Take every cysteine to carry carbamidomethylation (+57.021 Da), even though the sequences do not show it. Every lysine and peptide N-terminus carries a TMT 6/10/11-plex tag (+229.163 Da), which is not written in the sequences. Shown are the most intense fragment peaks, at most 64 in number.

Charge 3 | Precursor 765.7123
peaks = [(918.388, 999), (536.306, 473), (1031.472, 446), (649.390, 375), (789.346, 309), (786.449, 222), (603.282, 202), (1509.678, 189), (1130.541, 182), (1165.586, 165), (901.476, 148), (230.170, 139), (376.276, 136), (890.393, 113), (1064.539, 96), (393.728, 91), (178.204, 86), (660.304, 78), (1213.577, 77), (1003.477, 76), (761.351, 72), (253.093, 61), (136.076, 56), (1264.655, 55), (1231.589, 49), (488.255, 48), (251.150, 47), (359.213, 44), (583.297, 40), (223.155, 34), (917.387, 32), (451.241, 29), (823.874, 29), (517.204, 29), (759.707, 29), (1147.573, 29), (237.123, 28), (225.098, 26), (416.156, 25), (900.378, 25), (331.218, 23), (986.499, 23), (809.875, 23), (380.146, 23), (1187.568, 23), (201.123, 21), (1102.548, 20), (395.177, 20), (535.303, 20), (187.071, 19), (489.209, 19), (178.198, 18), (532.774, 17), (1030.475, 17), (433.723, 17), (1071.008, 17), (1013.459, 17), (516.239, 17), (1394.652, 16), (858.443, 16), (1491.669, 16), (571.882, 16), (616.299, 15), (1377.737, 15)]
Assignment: EEDGEEIVTYDHLCK
Conf.: 99%
Mods: only the fixed ones
Monoisotopic mass: 2294.1142 Da
Explained intensity: 93%
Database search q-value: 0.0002
Measured neutral mass: 2294.115 Da
Stretches of unproven order: none
Annotation: 376.276 -> y1; 536.306 -> y2; 649.390 -> y3; 786.449 -> y4; 393.728 -> y4(2+); 901.476 -> y5; 451.241 -> y5(2+); 1064.539 -> y6; 532.774 -> y6(2+); 1165.586 -> y7; 583.297 -> y7(2+); 1264.655 -> y8; 1377.737 -> y9; 359.213 -> b1; 488.255 -> b2; 603.282 -> b3; 660.304 -> b4; 789.346 -> b5; 918.388 -> b6; 1031.472 -> b7; 1130.541 -> b8; 1231.589 -> b9; 1394.652 -> b10; 1509.678 -> b11; 823.874 -> b12(2+); 1147.573 -> y7-H2O; 900.378 -> b6-H2O; 1013.459 -> b7-H2O; 1213.577 -> b9-H2O; 1491.669 -> b11-H2O; 331.218 -> a1; 761.351 -> a5; 890.393 -> a6; 1003.477 -> a7; 1102.548 -> a8; 759.707 -> precursor-H2O(3+); 187.071 -> internal-GE; 201.123 -> internal-VT; 223.155 -> internal-HL-CO; 225.098 -> internal-DH-CO; 251.150 -> internal-HL; 253.093 -> internal-DH; 380.146 -> internal-TYD; 416.156 -> internal-YDH; 517.204 -> internal-TYDH; 136.076 -> immonium Y; 230.170 -> whole tag

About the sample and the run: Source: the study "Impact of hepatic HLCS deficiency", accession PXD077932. Sample organism: Mus musculus. Liver lysed in 8 M urea/TEAB, digested with LysC and trypsin, TMT 10-plex labelled, basic pH reverse-phase fractionation into 24 fractions, each run 2 h on Easy nLC 1200 with Orbitrap Fusion Lumos, HCD MS2. Sample details: run type: fraction series; material: liver; genotype: Hlcs floxed; time: 24 h fasted; tmt mix: eGFP-injected control and iCre-injected Hlcs liver knockout; fraction: 10. Protease: trypsin. Fragment spectra were generated by HCD and measured on Orbitrap Fusion Lumos.